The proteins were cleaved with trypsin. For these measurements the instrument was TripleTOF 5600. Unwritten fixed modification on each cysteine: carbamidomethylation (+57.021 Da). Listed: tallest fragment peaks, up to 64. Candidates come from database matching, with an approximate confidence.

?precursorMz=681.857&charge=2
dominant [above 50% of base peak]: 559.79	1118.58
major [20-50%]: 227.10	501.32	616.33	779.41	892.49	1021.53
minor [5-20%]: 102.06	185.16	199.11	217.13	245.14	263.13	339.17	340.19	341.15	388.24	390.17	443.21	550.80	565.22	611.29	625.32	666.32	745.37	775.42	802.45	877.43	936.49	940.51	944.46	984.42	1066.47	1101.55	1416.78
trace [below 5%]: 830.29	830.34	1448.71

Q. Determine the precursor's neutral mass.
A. 1361.699 Da, from (m/z − 1.00728) × 2.

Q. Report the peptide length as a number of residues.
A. Residue count: 11.

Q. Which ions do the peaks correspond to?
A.
y3	388.24
y4	501.32
y5	616.33
y6	779.41
y7	892.49
y8	1021.53
y9	1118.58
y9++	559.79
y10++	625.32
y9-NH3	1101.55
y9-H2O++	550.80
internal PE-CO	199.11
internal PE	227.10
internal PEL	340.19
imm. E	102.06

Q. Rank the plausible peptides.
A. IMPELYDLVNR, near certain

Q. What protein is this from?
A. Alpha-L-fucosidase (A0A8D1NLH7), residues 212 to 222; number of other genes with the same peptide: 12.

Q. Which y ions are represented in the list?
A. y3, y4, y5, y6, y7, y8, y9 and y10.

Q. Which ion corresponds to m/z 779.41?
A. m/z 779.41 is labelled y6, which refers to the last 6 residues (YDLVNR), charge 1+.

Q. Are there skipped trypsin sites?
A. None.